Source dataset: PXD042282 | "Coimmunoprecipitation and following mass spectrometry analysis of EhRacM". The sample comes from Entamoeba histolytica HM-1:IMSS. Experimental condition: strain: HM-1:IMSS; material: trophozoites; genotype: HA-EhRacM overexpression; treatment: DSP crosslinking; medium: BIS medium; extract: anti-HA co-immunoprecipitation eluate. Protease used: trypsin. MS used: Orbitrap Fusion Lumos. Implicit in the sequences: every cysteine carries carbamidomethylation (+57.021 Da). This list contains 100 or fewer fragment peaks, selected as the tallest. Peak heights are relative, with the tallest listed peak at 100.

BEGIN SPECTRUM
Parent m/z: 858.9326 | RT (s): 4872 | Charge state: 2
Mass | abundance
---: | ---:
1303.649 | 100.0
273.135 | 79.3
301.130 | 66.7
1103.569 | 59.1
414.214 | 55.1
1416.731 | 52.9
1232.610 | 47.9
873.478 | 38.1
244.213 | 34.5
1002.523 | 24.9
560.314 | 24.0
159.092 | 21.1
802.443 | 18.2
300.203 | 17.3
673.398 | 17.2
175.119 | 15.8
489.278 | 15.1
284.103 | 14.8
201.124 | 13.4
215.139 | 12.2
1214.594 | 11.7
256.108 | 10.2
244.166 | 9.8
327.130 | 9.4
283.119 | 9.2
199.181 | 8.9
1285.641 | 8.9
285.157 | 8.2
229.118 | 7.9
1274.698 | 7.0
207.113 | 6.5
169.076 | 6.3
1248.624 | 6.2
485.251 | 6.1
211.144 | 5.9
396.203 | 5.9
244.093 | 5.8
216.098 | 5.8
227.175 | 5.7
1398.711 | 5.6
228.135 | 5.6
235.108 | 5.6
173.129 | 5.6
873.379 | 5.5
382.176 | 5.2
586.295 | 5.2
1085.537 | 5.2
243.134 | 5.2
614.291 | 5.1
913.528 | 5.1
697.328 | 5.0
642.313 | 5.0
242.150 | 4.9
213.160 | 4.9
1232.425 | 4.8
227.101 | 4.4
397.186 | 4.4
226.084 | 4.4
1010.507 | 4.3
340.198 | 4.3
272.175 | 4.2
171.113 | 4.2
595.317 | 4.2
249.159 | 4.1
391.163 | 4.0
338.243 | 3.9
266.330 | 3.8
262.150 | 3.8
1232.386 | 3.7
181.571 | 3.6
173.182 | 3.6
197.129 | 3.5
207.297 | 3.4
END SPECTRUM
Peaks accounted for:
175.119 → y1
489.278 → y5
560.314 → y6
673.398 → y7
802.443 → y8
873.478 → y9
1002.523 → y10
1103.569 → y11
1232.610 → y12
1303.649 → y13
1416.731 → y14
301.130 → b2
414.214 → b3
485.251 → b4
614.291 → b5
1214.594 → y12-H2O
1285.641 → y13-H2O
1398.711 → y14-H2O
283.119 → b2-H2O
284.103 → b2-NH3
396.203 → b3-H2O
397.186 → b3-NH3
697.328 → b6-H2O
273.135 → a2
586.295 → a5
171.113 → internal-AV
215.139 → internal-EI-CO
216.098 → internal-AGS
242.150 → internal-IAG
243.134 → internal-EI
159.092 → immonium W
Top candidate: NWLAETEAEIAGSAVR 0.99
Mods: none | Chemical formula: C74H117N21O26 | Theoretical neutral mass: 1715.8479 Da | Intensity explained: 73% | Backbone bonds with an ion: 11 of 15 | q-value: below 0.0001 | Protein: Rab family GTPase (EHI_114640, A0A8U0WPW6) | Taxon: Entamoeba histolytica | Measured neutral mass: 1715.851 Da | Residues whose order the peaks leave open: N1-W2, G12-V15